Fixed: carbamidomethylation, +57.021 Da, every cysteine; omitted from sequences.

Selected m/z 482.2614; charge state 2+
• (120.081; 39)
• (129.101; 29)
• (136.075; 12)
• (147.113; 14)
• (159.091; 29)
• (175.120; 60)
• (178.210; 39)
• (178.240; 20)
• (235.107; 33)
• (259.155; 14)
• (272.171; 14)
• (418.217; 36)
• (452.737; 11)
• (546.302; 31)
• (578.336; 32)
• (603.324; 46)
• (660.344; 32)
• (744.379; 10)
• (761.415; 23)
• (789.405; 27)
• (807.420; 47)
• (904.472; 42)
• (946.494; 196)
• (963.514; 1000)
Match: RFLEGWR - 99%
Mods: none
Theoretical neutral mass: 962.5086 Da
Backbone bonds with an ion: 5 of 6
Precursor neutral mass: 962.508 Da
Order not shown by the fragments: L3-E4
Fragment annotation: precursor = 963.514, y1 = 175.120, y6 = 807.420, b5 = 603.324, imm F = 120.081, y3 = 418.217, y5 = 660.344, b4 = 546.302, imm W = 159.091, b6 = 789.405

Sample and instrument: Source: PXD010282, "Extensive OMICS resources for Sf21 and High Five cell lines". The study's record names Spodoptera frugiperda and Trichoplusia ni. Experimental condition: strain: High Five; material: cells; extract: tryptic peptides, high pH reversed-phase prefractionated; method: MaxQuant Andromeda peak list, HCD FTMS. Digested with trypsin. Fragment m/z values are singly charged equivalents where a charge could be assigned, and as recorded otherwise.